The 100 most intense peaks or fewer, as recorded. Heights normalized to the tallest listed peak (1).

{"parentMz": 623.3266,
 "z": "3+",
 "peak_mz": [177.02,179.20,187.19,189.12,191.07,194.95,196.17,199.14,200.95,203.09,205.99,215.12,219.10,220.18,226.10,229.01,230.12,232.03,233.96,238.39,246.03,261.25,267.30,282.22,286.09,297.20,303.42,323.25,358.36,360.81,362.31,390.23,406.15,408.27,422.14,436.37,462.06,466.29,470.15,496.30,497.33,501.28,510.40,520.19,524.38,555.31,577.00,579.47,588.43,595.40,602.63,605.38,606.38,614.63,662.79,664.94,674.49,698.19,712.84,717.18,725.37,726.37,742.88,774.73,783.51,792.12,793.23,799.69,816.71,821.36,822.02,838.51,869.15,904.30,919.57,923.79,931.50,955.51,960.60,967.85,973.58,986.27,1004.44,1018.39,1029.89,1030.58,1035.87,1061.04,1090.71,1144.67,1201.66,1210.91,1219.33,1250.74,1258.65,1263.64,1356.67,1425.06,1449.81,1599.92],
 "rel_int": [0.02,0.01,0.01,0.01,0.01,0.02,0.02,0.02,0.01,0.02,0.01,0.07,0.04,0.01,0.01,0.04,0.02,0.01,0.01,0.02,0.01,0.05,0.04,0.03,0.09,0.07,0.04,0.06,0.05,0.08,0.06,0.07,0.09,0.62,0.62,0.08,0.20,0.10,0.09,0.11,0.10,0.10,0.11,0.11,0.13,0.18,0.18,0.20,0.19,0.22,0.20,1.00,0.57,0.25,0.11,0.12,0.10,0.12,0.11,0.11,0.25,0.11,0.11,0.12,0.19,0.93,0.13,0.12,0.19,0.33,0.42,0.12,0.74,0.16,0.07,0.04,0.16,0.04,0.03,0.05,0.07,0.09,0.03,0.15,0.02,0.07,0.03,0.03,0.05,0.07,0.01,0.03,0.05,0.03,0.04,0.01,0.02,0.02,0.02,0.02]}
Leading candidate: [+57.0215]-DISDVTKDVIDILDHL (confidence 70%)
Peaks accounted for: y6 725.37 | y7 +I 838.51 | y14++ 792.12 | b2 +[+57.0215]-DI 286.09 | b8 931.50 | b8++ 466.29 | b9 +V 1030.58 | b11 +ID 1258.65 | b13++ +IL 742.88 | b14 +D 1599.92 | b15++ +H 869.15 | y8-H2O 919.57 | y11-H2O+++ 422.14 | b4-H2O 470.15 | y6 isotope 726.37

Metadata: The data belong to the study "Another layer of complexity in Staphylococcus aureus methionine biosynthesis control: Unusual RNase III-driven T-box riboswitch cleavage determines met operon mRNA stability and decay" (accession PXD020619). The sample is from Staphylococcus aureus subsp. aureus str. Newman. The sample: strain: Newman; material: cells; medium: chemically defined medium without methionine; treatment: methionine addition after methionine deprivation; dose: 10 mM methionine. Proteins were digested with trypsin. The fragment scans are low resolution (about ±0.5 m/z).